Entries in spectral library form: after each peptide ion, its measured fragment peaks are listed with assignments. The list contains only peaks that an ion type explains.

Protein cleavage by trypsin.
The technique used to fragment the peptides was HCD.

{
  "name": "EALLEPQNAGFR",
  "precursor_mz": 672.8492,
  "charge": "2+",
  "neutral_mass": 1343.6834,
  "Mz": [157.133, 173.092, 175.119, 183.077, 185.128, 186.088, 199.180, 201.087, 215.139, 226.119, 227.175, 243.134, 296.161, 314.170, 322.188, 340.163, 356.219, 379.206, 395.205, 399.263, 427.254, 450.247, 564.288, 772.377, 789.400, 900.436, 918.444, 1031.529, 1144.612],
  "rel": [1, 7, 2, 5, 1, 1, 6, 25, 2, 2, 6, 8, 7, 17, 1, 1, 2, 2, 11, 1, 1, 1, 3, 2, 100, 2, 33, 20, 2],
  "annotation": ["int. AL-CO", "a2", "y1", "b2-H2O", "int. AL", "int. NA", "int. LL-CO", "b2", "int. LE-CO", "int. PQ", "int. LL", "int. LE", "b3-H2O", "b3", "y2", "int. PQN", "int. LLE", "y3", "y7 2+", "a4", "b4", "y4", "y5", "y7-NH3", "y7", "y8-H2O", "y8", "y9", "y10"]
}
Assignment confidence: very strong

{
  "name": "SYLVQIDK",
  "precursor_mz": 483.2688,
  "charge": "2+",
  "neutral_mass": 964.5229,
  "Mz": [147.113, 185.165, 213.160, 214.155, 223.108, 228.134, 242.150, 251.103, 262.139, 341.218, 357.177, 364.186, 375.224, 454.304, 456.249, 474.262, 485.272, 486.256, 503.283, 602.350, 715.435],
  "rel": [7, 5, 6, 3, 100, 9, 2, 25, 13, 19, 4, 4, 14, 1, 2, 1, 6, 10, 12, 25, 36],
  "annotation": ["y1", "int. LV-CO", "int. LV", "int. QI-CO", "a2", "int. VQ", "int. QI", "b2", "y2", "int. LVQ", "int. QID", "b3", "y3", "int. LVQI", "int. VQID", "parent-H2O 2+", "y4-H2O", "y4-NH3", "y4", "y5", "y6"]
}
Assignment confidence: very strong

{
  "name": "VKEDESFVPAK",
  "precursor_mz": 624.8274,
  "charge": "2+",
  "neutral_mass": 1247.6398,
  "Mz": [147.112, 218.149, 228.170, 315.202, 357.211, 414.270, 575.287, 835.381, 892.436, 1021.474],
  "rel": [28, 6, 8, 100, 10, 7, 18, 15, 9, 42],
  "annotation": ["y1", "y2", "b2", "y3", "b3", "y4", "y10 2+", "b7", "y8", "y9"]
}
Assignment confidence: very strong